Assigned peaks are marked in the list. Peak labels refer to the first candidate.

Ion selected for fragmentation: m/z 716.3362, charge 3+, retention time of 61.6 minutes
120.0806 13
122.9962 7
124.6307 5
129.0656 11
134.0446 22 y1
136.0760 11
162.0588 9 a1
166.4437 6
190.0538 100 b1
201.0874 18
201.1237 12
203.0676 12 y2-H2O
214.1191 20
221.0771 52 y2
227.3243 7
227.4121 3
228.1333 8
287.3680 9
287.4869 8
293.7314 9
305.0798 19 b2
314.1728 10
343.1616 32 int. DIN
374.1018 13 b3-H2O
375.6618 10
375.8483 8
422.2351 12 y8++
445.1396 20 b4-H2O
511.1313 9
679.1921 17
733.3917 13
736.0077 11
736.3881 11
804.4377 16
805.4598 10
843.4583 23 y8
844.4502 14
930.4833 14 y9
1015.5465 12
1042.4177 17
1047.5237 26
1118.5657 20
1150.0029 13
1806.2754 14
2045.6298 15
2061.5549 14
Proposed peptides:
1. (+42.01)-M(+15.99)DSAGQDINLNSPNKGLLSD 0.90
Chemical formula: C87H143N25O36S
Monoisotopic mass: 2145.9848 Da
Intensity explained: 44%
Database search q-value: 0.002
Neutral mass: 2145.987 Da

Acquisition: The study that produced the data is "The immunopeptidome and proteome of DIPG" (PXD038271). This sample is of Homo sapiens origin. Recorded for this sample: strain: SU-DIPG38; material: cultured cells; health: diffuse intrinsic pontine glioma; medium: tumor stem medium; extract: HLA-A2 peptide pull-down (BB7.2); method: Q Exactive Plus, nanoLC-MS/MS DDA. The analysis was done without digesting the sample with a protease.